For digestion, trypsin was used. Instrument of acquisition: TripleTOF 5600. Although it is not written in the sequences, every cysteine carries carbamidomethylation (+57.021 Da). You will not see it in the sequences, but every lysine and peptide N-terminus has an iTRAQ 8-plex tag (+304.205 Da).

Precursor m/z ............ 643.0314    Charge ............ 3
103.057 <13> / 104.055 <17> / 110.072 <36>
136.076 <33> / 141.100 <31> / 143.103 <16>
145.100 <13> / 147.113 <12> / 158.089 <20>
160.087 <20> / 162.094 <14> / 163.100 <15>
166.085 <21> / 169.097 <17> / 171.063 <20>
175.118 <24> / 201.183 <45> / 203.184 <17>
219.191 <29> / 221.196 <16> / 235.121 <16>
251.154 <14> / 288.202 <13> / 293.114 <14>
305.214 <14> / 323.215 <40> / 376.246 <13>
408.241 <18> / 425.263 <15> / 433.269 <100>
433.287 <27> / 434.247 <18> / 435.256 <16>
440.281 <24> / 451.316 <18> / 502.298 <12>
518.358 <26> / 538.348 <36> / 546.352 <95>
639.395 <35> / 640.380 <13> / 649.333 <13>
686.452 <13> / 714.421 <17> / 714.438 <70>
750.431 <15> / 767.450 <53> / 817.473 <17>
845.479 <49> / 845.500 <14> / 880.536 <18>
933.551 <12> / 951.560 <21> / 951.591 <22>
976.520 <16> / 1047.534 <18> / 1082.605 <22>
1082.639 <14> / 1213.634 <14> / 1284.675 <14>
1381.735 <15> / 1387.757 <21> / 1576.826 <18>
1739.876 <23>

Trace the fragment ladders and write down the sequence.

The neutral mass calculated from the precursor m/z 643.0314 and charge 3+ is 1926.072 Da.

Start at 19.018 (water plus a proton) and follow the y series from the C-terminus:
y1 175.118: +156.100 = R
y2 288.202: +113.084 = L/I
y3 425.263: +137.061 = H
y4 538.348: +113.085 = L/I
y5 639.395: +101.047 = T
y6 767.450: +128.055 = Q
y7 880.536: +113.086 = L/I
y8 951.560: +71.024 = A
y9 1082.605: +131.045 = M
y10 1213.634: +131.029 = M
y11 1284.675: +71.041 = A
y12 1381.735: +97.060 = P
Last y -> MH+ (whole peptide): 545.34 = possibly L/I + Q, after taking off the terminal +304.21 (order not shown)

b series, read from the N-terminus, beginning at a proton (1.007):
b1 433.269: +432.262 = Q with the terminal +304.21
b2 546.352: +113.083 = L/I
b4 714.438: +168.086 = possibly A + P (order not shown)
b5 845.479: +131.041 = M
b6 976.520: +131.041 = M

Peptide matched to the spectrum: QLPAMMALQTLHLR, computed mass 1926.085 Da. Telling L from I takes more than these masses.

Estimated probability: 99%
Peak annotations:
y1 +R	175.12
y2 +L	288.20
y3 +H	425.26
y4 +L	538.35
y5 +T	639.40
y6 +Q	767.45
y7 +L	880.54
y8 +A	951.56
y9 +M	1082.61
y10 +M	1213.63
y11 +A	1284.68
y12 +P	1381.74
b1 +Q	433.27
b2 +L	546.35
b4 +PA	714.44
b5 +M	845.48
b6 +M	976.52
y1-NH3	158.09
y3-NH3	408.24
y6-NH3	750.43
y8-H2O	933.55
a2	518.36
int(PA-CO)	141.10
int(PA)	169.10
immonium M	104.06
immonium H	110.07